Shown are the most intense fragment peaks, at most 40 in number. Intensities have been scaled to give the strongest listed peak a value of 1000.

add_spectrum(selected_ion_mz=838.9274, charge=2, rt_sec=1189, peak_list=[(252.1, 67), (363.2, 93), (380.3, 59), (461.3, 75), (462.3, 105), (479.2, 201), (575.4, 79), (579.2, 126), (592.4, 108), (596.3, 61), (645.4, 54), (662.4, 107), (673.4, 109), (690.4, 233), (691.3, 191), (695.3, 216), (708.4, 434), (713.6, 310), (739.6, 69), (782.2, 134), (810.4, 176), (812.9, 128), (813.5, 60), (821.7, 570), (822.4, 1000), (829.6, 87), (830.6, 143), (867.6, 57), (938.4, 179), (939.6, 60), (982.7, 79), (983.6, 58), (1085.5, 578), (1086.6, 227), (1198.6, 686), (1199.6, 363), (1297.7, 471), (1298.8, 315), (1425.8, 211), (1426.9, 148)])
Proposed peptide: NHKVIFQDVNSGYR [99%]
Modifications: none; Molecular formula: C74H113N23O22; Monoisotopic mass: 1675.8431 Da; Mass error: -1.7 ppm; Bonds covered: 9 of 13; Protein match: Large ribosomal subunit protein bL31B (rpmE2, O34967)
Labelled peaks: 252.1 b2, 363.2 b3-NH3, 380.3 b3, 461.3 b4-H2O, 462.3 b4-NH3, 479.2 b4, 575.4 b5-NH3, 579.2 y5-NH3, 592.4 b5, 596.3 y5, 695.3 y6, 713.6 y12++, 739.6 b6, 782.2 y13++, 810.4 y7, 867.6 b7, 938.4 y8, 939.6 y8 13C, 982.7 b8, 983.6 b8 13C, 1085.5 y9, 1086.6 y9 13C, 1198.6 y10, 1199.6 y10 13C, 1297.7 y11, 1298.8 y11 13C, 1425.8 y12, 1426.9 y12 13C

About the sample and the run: Sample species: Bacillus subtilis subsp. subtilis str. 168. Sample details: strain: 168 trp+; material: cells (intracellular proteins); extract: Arg-C digest; method: LTQ Orbitrap Elite, CID. Peptide fragmentation: CID. Fragments were measured at unit resolution, so match them within 0.5 m/z.